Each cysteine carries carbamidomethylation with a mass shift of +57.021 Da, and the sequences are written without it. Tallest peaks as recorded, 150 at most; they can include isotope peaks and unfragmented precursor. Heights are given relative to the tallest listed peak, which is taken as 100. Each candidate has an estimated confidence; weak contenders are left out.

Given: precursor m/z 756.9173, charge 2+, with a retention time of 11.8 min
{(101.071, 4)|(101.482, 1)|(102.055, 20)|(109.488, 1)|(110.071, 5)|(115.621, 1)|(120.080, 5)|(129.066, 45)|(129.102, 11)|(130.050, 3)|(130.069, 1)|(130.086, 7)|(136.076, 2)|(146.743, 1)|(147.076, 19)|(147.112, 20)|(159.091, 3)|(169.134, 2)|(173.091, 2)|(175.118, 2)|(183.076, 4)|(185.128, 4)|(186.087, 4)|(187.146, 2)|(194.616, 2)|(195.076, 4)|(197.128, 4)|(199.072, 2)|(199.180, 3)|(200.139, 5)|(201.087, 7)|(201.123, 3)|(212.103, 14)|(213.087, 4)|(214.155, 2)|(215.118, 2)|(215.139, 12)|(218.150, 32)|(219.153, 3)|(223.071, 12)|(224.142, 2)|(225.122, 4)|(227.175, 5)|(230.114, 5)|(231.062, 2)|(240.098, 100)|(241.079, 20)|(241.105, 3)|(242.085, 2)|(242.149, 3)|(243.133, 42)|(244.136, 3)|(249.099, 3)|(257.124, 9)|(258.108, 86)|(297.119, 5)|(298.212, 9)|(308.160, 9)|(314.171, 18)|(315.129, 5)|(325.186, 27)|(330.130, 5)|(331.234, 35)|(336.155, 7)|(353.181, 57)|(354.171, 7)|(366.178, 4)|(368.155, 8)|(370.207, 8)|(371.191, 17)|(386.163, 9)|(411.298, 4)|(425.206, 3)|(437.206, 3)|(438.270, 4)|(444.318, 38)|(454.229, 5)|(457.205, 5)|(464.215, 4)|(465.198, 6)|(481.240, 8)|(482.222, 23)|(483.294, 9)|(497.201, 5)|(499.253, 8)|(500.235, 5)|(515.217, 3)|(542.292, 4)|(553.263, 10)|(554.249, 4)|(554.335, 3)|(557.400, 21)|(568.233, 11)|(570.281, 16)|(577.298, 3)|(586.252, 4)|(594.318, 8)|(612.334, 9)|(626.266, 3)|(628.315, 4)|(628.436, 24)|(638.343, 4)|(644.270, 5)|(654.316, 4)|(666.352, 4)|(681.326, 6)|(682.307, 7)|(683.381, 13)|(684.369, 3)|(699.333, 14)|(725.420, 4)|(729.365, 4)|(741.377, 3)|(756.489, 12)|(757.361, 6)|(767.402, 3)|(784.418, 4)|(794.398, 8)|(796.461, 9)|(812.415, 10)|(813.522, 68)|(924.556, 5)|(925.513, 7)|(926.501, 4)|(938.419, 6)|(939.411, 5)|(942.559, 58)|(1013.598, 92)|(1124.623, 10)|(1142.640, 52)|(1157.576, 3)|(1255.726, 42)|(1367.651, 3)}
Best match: EQLEAEGQALLLAK
Confidence: 0.99
Formula: C66H113N17O23 | Precursor mass error: +0.3 ppm | Matched intensity: 69% | Cleavages seen: 11 of 13 | Measured neutral mass: 1511.820 Da
Annotation:
240.098 b2-H2O
1013.598 y10
258.108 b2
813.522 y8
942.559 y9
353.181 b3-H2O
1142.640 y11
1255.726 y12
243.133 internal-LE
444.318 y4
331.234 y3
218.150 y2
628.436 y6
482.222 b4-H2O
557.400 y5
147.112 y1
241.079 b2-NH3
102.055 a1
314.171 internal-LEA
371.191 b3
215.139 internal-LE-CO
129.102 y1-H2O
553.263 b5-H2O
1124.623 y11-H2O
298.212 internal-ALL
257.124 internal-GQA
386.163 internal-AEGQ
370.207 internal-GQAL
130.086 y1-NH3
201.087 internal-EA
682.307 b6-H2O
938.419 b9-H2O
230.114 a2
330.130 internal-EAE
297.119 internal-EGQ-H2O
315.129 internal-EGQ
227.175 internal-LL
939.411 b9-NH3
500.235 b4
200.139 y2-H2O
924.556 y9-H2O
554.249 b5-NH3
225.122 internal-LE-H2O
411.298 internal-ALLL
185.128 internal-AL
101.071 immonium Q
183.076 internal-EA-H2O
186.087 internal-GQ
219.153 y2 13C
201.123 y2-NH3
199.180 internal-LL-CO
244.136 internal-LE 13C
242.149 internal-QL
214.155 internal-QL-CO
242.085 b2-NH3 13C
173.091 internal-EA-CO

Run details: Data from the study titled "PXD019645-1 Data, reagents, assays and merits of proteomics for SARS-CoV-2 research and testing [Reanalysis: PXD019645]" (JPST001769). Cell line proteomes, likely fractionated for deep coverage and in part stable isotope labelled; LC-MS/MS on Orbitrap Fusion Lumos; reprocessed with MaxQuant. Proteins were proteolysed with trypsin. Which instrument? Orbitrap Fusion Lumos.